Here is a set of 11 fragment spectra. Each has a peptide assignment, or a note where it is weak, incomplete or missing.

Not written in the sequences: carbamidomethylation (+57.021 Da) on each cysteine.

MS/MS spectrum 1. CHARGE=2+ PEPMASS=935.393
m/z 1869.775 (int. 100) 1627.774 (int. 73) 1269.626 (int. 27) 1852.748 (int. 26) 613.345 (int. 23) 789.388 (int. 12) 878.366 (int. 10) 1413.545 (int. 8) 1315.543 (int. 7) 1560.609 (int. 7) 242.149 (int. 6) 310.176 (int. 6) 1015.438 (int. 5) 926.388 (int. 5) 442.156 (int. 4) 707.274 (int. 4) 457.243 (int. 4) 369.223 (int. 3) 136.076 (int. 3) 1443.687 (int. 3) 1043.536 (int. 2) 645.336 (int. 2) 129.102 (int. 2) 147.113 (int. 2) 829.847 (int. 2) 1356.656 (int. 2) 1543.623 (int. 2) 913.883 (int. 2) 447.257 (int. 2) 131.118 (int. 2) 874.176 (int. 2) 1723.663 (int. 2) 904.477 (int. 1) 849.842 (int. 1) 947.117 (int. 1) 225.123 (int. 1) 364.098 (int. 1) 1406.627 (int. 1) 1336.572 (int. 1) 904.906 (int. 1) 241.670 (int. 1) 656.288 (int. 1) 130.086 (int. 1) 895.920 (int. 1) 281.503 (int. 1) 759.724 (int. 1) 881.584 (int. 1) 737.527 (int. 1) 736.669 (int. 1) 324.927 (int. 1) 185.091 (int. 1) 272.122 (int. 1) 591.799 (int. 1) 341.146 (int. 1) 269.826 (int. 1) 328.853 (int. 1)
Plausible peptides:
* NPDDITQEEYGEFYK + a sodium ion in place of a proton (+21.982 Da) (site open), probable
Protein's organism: Homo sapiens
Marked peaks: 129.102 -> y1-H2O | 130.086 -> y1-NH3 | 136.076 -> Imm-Y | 147.113 -> y1 | 310.176 -> y2 | 442.156 -> b4 | 457.243 -> y3 | 656.288 -> b6 | 829.847 -> y13^2+ | 878.366 -> y14^2+ | 926.388 -> precursor-H2O^2+ | 1315.543 -> y10 | 1413.545 -> b12 | 1560.609 -> b13 | 1723.663 -> b14 | 1869.775 -> precursor

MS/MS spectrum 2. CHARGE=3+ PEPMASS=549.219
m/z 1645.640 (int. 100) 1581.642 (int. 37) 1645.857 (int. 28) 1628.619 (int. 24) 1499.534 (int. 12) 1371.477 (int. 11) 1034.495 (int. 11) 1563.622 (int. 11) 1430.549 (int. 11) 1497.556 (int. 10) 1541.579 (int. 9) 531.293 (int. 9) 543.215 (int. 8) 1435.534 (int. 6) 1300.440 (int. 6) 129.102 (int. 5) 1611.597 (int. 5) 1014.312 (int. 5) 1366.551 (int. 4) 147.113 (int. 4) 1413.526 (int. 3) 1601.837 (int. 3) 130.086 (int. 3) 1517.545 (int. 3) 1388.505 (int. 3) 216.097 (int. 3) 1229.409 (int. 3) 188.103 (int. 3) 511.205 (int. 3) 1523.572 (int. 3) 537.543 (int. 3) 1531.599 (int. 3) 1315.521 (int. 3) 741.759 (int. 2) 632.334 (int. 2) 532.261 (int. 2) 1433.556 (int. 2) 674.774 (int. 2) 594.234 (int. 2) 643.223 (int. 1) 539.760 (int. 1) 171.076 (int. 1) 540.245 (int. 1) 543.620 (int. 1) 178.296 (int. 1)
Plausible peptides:
* NTDQASM[+15.9949]PDNTAAQK, carrying a calcium ion in place of two protons (+37.947 Da) at an undetermined site, probable
Marked peaks: 129.102 -> y1-H2O | 130.086 -> y1-NH3 | 147.113 -> y1 | 188.103 -> a2 | 216.097 -> b2 | 511.205 -> y14^3+ | 543.215 -> precursor-H2O^3+ | 594.234 -> y11^2+ | 632.334 -> y6 | 1014.312 -> b9 | 1229.409 -> b11 | 1300.440 -> b12 | 1315.521 -> y12 | 1366.551 -> y13-CH4SO | 1371.477 -> b13 | 1413.526 -> y13-NH3 | 1430.549 -> y13 | 1435.534 -> b14-CH4SO | 1499.534 -> b14 | 1531.599 -> y14 | 1645.640 -> precursor

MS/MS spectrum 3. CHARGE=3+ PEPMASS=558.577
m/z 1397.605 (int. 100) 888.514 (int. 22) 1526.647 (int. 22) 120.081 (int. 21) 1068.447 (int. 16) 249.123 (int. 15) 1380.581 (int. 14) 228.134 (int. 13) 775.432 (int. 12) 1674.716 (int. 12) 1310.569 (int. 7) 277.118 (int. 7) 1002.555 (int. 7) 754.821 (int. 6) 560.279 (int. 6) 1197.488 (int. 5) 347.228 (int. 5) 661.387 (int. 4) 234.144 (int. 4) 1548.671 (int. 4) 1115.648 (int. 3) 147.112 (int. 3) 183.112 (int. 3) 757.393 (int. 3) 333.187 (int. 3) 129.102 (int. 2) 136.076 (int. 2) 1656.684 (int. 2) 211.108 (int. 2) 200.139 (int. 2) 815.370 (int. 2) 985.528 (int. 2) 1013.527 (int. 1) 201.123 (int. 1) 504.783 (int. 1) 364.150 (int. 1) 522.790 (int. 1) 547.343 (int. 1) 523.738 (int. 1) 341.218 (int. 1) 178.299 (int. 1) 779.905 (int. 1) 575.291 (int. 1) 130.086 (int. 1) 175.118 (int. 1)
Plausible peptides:
* FESLEPEMNNQASR with a sodium ion in place of a proton (+21.982 Da) (unlocalised), probable
Protein's organism: Homo sapiens
Marked peaks: 120.081 -> Imm-F | 175.118 -> y1 | 183.112 -> internal SL-H2O | 201.123 -> internal SL | 249.123 -> a2 | 277.118 -> b2 | 333.187 -> y3 | 364.150 -> b3 | 575.291 -> y5 | 754.821 -> y13-H2O^2+ | 1068.447 -> y9 | 1197.488 -> y10 | 1310.569 -> y11 | 1380.581 -> y12-NH3 | 1397.605 -> y12 | 1526.647 -> y13

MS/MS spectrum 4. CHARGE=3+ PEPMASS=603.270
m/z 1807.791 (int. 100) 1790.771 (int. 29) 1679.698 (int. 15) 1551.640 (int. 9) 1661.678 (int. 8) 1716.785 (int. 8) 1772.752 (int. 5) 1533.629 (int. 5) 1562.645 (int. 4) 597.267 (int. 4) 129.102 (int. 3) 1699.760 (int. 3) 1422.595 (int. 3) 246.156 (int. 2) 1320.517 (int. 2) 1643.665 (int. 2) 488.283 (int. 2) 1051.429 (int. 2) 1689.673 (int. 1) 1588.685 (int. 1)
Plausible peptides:
* KQELEEICHDLEAR plus a calcium ion in place of two protons (+37.947 Da), site not determined, uncertain
Marked peaks: 246.156 -> y2 | 488.283 -> y4 | 597.267 -> precursor-H2O^3+ | 1320.517 -> b10 | 1422.595 -> y11 | 1533.629 -> y12-H2O | 1551.640 -> y12 | 1562.645 -> b12 | 1661.678 -> y13-H2O | 1679.698 -> y13 | 1807.791 -> precursor

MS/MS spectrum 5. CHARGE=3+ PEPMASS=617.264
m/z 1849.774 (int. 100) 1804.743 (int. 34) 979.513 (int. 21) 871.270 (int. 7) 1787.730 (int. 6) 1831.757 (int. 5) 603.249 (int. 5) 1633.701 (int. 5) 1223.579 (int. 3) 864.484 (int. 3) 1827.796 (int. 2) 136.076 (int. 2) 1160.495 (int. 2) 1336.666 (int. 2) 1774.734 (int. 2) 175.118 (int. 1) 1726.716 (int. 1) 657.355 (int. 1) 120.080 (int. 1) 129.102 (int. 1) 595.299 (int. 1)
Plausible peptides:
* TDCDIEDDRLAAMFR + a sodium ion in place of a proton (+21.982 Da) (site open), probable
Protein's organism: Homo sapiens
Marked peaks: 120.080 -> Imm-F | 175.118 -> y1 | 595.299 -> y5 | 864.484 -> y7 | 871.270 -> b7 | 979.513 -> y8 | 1223.579 -> y10 | 1336.666 -> y11 | 1633.701 -> y13 | 1849.774 -> precursor

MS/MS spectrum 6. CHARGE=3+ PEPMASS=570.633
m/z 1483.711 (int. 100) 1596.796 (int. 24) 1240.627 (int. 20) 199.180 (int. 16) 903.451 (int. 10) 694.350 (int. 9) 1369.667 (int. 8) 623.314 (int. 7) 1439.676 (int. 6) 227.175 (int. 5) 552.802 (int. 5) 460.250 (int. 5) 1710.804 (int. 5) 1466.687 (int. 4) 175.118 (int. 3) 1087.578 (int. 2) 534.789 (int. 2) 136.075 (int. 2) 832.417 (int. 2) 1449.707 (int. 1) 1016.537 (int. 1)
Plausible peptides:
* IINEPTAAAIAYGLDR plus a sodium ion in place of a proton (+21.982 Da), site not determined, probable
Marked peaks: 136.075 -> Imm-Y | 175.118 -> y1 | 199.180 -> a2 | 227.175 -> b2 | 460.250 -> y4 | 623.314 -> y5 | 694.350 -> y6 | 832.417 -> b8 | 903.451 -> b9 | 1016.537 -> b10 | 1087.578 -> b11 | 1369.667 -> y13 | 1466.687 -> y14-NH3 | 1483.711 -> y14 | 1596.796 -> y15

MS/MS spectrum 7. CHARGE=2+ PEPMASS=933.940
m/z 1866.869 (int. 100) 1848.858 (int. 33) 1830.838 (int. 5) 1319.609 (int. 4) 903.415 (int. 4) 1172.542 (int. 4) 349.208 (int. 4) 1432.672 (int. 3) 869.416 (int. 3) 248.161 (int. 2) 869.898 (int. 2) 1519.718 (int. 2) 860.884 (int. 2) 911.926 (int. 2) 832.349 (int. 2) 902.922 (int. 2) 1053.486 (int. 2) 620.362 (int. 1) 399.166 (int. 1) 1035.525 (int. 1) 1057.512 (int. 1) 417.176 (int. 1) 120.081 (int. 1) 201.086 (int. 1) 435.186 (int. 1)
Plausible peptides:
* EAFSLFDKDGDGTITTK with a sodium ion in place of a proton (+21.982 Da) (unlocalised), probable
Protein's organism: Homo sapiens
Marked peaks: 120.081 -> Imm-F | 201.086 -> b2 | 248.161 -> y2 | 349.208 -> y3 | 417.176 -> b4-H2O | 435.186 -> b4 | 620.362 -> y6 | 860.884 -> b16^2+ | 869.416 -> y16^2+ | 1053.486 -> b9 | 1057.512 -> y10 | 1172.542 -> y11 | 1319.609 -> y12 | 1519.718 -> y14 | 1866.869 -> precursor

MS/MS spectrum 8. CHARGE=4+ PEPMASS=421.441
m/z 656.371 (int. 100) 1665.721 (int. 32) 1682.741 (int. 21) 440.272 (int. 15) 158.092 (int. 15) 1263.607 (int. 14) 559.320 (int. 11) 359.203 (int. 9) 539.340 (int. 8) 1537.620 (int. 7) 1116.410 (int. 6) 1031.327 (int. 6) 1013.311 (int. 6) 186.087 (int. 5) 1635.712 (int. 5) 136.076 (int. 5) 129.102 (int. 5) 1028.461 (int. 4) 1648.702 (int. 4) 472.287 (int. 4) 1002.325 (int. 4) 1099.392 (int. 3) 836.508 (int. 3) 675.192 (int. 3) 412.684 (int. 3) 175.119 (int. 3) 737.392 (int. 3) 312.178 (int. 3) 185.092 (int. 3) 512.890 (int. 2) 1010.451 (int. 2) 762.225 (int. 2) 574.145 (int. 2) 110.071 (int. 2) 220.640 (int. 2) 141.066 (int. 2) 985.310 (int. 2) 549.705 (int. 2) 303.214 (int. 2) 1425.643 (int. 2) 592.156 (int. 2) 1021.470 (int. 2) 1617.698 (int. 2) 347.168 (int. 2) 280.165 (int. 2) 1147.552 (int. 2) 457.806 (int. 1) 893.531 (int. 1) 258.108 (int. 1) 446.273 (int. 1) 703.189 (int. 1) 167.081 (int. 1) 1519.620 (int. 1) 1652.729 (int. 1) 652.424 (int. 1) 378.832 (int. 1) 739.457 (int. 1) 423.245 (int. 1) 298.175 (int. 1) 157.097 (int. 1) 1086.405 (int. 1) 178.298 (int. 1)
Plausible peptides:
* QEYDESGPSIVHRK plus a calcium ion in place of two protons (+37.947 Da), site not determined, probable
Marked peaks: 110.071 -> Imm-H | 129.102 -> y1-H2O | 136.076 -> Imm-Y | 220.640 -> y3^2+ | 258.108 -> b2 | 303.214 -> y2 | 423.245 -> y3-NH3 | 440.272 -> y3 | 512.890 -> b13^3+ | 539.340 -> y4 | 652.424 -> y5 | 675.192 -> a5 | 703.189 -> b5 | 739.457 -> y6 | 836.508 -> y7 | 893.531 -> y8 | 1013.311 -> b9-H2O | 1031.327 -> b9 | 1147.552 -> y10 | 1425.643 -> y12 | 1519.620 -> b13-NH3 | 1682.741 -> precursor

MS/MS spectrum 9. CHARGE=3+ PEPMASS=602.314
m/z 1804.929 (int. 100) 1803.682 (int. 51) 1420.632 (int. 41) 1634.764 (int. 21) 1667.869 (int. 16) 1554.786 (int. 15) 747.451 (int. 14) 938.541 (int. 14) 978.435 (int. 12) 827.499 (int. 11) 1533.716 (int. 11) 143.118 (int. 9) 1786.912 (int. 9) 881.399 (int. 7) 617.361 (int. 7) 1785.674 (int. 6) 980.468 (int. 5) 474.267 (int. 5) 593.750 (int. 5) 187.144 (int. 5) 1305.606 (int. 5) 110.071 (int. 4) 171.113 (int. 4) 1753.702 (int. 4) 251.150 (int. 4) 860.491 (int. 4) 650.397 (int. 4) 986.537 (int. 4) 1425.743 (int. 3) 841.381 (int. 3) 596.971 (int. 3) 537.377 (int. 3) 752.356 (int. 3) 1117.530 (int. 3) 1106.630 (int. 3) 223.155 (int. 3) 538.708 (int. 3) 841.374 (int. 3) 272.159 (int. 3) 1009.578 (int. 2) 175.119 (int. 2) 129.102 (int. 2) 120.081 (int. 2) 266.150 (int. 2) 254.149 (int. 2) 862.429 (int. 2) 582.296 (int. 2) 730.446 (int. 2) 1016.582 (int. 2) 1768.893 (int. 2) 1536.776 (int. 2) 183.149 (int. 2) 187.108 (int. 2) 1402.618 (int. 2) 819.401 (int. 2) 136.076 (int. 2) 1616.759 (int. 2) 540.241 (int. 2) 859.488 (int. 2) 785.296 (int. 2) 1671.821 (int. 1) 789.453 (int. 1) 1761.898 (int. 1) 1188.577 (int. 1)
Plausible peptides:
* HLEINPDHPIVETLR with a sodium ion in place of a proton (+21.982 Da) (unlocalised), probable
Protein's organism: Homo sapiens
Marked peaks: 110.071 -> Imm-H | 175.119 -> y1 | 223.155 -> a2 | 251.150 -> b2 | 474.267 -> y8-NH3^2+ | 617.361 -> y5 | 730.446 -> y6 | 827.499 -> y7 | 841.381 -> b7 | 978.435 -> b8 | 1188.577 -> b10 | 1425.743 -> y12 | 1536.776 -> y13-H2O | 1554.786 -> y13 | 1667.869 -> y14 | 1804.929 -> precursor

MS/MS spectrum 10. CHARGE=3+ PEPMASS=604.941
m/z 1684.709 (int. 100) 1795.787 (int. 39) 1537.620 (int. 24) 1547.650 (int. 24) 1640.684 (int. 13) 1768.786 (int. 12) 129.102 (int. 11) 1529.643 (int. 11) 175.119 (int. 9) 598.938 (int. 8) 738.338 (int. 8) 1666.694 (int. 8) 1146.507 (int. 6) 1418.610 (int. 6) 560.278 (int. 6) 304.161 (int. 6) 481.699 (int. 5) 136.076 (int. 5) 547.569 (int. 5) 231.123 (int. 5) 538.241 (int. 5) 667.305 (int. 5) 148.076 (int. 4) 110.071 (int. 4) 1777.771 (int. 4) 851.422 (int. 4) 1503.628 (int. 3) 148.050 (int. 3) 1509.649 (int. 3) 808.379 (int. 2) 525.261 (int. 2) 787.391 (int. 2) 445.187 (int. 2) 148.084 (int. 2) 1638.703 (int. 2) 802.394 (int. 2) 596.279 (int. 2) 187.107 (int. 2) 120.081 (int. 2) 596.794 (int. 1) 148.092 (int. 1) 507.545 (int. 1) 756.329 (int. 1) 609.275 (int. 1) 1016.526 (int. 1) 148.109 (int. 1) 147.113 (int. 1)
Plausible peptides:
* KHEAIETDIAAYEER plus a calcium ion in place of two protons (+37.947 Da), site not determined, probable
Protein's organism: Homo sapiens
Marked peaks: 110.071 -> Imm-H | 136.076 -> Imm-Y | 175.119 -> y1 | 304.161 -> y2 | 481.699 -> b8^2+ | 538.241 -> b9^2+ | 598.938 -> precursor-H2O^3+ | 609.275 -> b11^2+ | 667.305 -> y5 | 738.338 -> y6 | 851.422 -> y7 | 1146.507 -> b10 | 1418.610 -> y12 | 1509.649 -> b13 | 1529.643 -> y13-H2O | 1547.650 -> y13 | 1638.703 -> b14 | 1666.694 -> y14-H2O | 1684.709 -> y14

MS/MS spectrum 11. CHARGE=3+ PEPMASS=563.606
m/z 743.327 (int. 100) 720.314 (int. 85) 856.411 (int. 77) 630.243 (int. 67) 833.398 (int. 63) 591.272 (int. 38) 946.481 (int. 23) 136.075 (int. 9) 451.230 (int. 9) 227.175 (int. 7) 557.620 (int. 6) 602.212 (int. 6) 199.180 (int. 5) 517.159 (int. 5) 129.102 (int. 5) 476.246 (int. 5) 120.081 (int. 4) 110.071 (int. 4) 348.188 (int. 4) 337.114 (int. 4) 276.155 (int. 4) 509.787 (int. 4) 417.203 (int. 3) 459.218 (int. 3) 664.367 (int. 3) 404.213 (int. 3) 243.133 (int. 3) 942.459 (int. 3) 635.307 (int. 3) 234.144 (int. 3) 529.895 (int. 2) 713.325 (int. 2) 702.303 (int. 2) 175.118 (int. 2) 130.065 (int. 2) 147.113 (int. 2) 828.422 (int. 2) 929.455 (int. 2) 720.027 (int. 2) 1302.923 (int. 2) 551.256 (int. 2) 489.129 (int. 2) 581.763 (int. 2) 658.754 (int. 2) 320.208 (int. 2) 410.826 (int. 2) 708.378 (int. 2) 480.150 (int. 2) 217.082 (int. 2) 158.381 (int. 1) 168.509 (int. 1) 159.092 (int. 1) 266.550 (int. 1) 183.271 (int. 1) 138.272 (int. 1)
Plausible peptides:
* M[+15.9949]E[-18.0106]EEILLLEDQNSK, outside chance
* M[+15.9949]EEE[-18.0106]ILLLEDQNSK, outside chance
* M[+15.9949]EE[-18.0106]EILLLEDQNSK, outside chance
Protein's organism: Homo sapiens
Marked peaks for the first candidate: 129.102 -> y1-H2O | 147.113 -> y1 | 199.180 -> internal IL-CO | 227.175 -> internal IL | 234.144 -> y2 | 243.133 -> internal EI | 348.188 -> y3 | 417.203 -> y7^2+ | 459.218 -> y4-NH3 | 476.246 -> y4 | 517.159 -> b4 | 591.272 -> y5 | 630.243 -> b5 | 702.303 -> y6-H2O | 720.314 -> y6 | 743.327 -> b6 | 833.398 -> y7 | 856.411 -> b7 | 929.455 -> y8-NH3 | 946.481 -> y8

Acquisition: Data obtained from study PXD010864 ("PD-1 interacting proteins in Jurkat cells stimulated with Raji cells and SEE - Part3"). The sample was taken from Homo sapiens. Proteolysis was carried out with trypsin. The measurements were made on Orbitrap Fusion Lumos. The software merged each recognised isotope cluster into one peak at charge 1.